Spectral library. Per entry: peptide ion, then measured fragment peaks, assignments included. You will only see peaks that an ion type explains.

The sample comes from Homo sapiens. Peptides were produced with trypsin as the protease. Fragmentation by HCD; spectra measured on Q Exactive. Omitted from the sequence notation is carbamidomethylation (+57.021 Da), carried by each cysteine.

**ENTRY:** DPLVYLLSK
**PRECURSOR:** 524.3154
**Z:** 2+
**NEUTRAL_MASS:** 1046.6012
# mass/charge	abundance [%]	Ion
84.082	11	imm(K-NH3)
86.097	100	imm(L/I)
88.041	3	a_1
129.104	20	y_1-H2O
130.087	6	y_1-NH3
136.077	13	imm(Y)
147.115	11	y_1
183.151	8	internal PL-CO
185.095	16	a_2
185.166	5	internal LV-CO
201.126	8	internal LS
211.147	6	internal PL
213.089	13	b_2
213.163	5	internal LV
234.146	8	y_2
326.176	10	b_3
347.236	5	y_3
460.316	4	y_4
466.797	4	y_8^2
623.387	13	y_5
722.452	16	y_6
835.545	10	y_7
Confidence in the match: 99%

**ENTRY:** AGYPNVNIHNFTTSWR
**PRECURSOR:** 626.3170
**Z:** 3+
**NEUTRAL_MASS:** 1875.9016
# mass/charge	abundance [%]	Ion
129.067	3	b_2
136.077	100	imm(Y)
159.094	5	imm(W)
171.079	3	internal TS-H2O
175.120	5	y_1
184.112	2	internal PN-CO
186.127	2	internal NV-CO
189.089	3	internal TS
212.106	19	internal PN
214.120	4	internal NV
292.132	5	b_3
311.175	7	internal PNV
361.200	2	y_2
363.172	2	internal NFT
448.239	3	y_3
524.752	10	y_8^2
529.273	14	y_13^3
538.302	5	internal PNVNI
549.282	5	y_4
581.306	2	y_9^2
583.631	2	y_14^3
638.325	9	y_10^2
650.333	10	y_5
679.334	2	y_11-NH3^2
687.865	8	y_11^2
736.356	4	y_12-NH3^2
744.880	12	y_12^2
750.372	6	b_14-NH3^2
784.895	10	y_13-NH3^2
793.409	46	y_13^2
797.400	11	y_6
894.443	2	y_15-H2O^2
911.452	18	y_7
1048.509	24	y_8
1161.569	5	y_9
1275.650	9	y_10
Confidence in the match: 99%

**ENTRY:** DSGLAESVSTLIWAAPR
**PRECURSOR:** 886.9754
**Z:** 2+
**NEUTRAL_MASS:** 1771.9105
# mass/charge	abundance [%]	Ion
175.122	24	y_1
242.081	29	b_3-H2O
260.089	34	b_3
272.176	26	y_2
343.213	27	y_3
414.246	22	y_4
444.216	14	b_5
600.332	50	y_5
713.417	35	y_6
826.495	24	y_7
927.534	25	y_8
1014.586	100	y_9
1113.651	38	y_10
1200.691	76	y_11
1329.707	55	y_12
1400.789	49	y_13
Confidence in the match: 99%

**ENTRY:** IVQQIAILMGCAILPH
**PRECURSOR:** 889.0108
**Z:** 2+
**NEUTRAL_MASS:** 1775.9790
# mass/charge	abundance [%]	Ion
156.079	55	y_1
185.169	20	a_2
213.162	20	b_2
235.120	33	y_2-H2O
253.132	100	y_2
341.222	22	b_3
366.219	34	y_3
469.281	39	b_4
582.375	18	b_5
653.412	23	b_6
766.481	18	b_7
767.395	22	y_7
898.450	26	y_8
1011.527	29	y_9
1124.591	26	y_10
1195.650	41	y_11
1308.723	13	y_12
Confidence in the match: 99%